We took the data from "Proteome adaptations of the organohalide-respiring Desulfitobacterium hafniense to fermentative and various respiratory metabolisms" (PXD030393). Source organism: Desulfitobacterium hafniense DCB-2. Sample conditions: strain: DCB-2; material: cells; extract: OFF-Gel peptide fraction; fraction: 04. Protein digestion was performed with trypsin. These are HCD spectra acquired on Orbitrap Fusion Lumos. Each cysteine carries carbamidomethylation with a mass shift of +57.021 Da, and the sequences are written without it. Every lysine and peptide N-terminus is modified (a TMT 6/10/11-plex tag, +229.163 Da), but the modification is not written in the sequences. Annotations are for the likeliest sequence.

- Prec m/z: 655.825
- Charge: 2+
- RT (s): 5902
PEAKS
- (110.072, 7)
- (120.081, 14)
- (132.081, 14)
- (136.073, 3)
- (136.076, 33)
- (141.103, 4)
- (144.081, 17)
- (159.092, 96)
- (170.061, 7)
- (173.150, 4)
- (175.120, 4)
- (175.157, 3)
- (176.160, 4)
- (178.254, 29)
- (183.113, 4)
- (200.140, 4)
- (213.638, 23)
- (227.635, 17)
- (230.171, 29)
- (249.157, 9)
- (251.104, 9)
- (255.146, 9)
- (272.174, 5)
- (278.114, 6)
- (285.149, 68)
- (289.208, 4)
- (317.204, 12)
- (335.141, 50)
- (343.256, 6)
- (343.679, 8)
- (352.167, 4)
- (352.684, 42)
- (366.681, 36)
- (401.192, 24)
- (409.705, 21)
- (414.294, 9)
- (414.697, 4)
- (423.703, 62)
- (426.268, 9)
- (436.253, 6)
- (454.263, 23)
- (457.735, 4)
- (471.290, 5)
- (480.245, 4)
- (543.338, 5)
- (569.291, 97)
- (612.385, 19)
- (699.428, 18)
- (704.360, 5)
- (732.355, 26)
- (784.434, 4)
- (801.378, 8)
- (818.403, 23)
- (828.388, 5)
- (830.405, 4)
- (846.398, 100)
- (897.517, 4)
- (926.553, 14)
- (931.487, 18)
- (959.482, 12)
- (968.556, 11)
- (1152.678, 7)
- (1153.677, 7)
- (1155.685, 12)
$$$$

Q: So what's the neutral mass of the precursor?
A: Result 1309.635 Da; calc: (m/z − 1.00728) × 2.

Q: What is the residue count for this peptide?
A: 8 residues.

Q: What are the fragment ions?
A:
y_2 +WF	352.17
b_1 +S	317.20
b_2 +H	454.26
b_3 +D	569.29
b_4 +Y	732.36
b_4^2	366.68
b_5 +N	846.40
b_5^2	423.70
b_6 +I	959.48
b_6^2	480.25
b_2-H2O	436.25
b_5-H2O	828.39
b_5-H2O^2	414.70
a_1	289.21
a_2	426.27
a_4	704.36
a_5	818.40
a_6	931.49
internal YN	278.11
Imm-H	110.07
Imm-F	120.08
Imm-Y	136.08
Imm-W	159.09
intact tag	230.17

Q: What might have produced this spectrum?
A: SHDYNIWF 0.98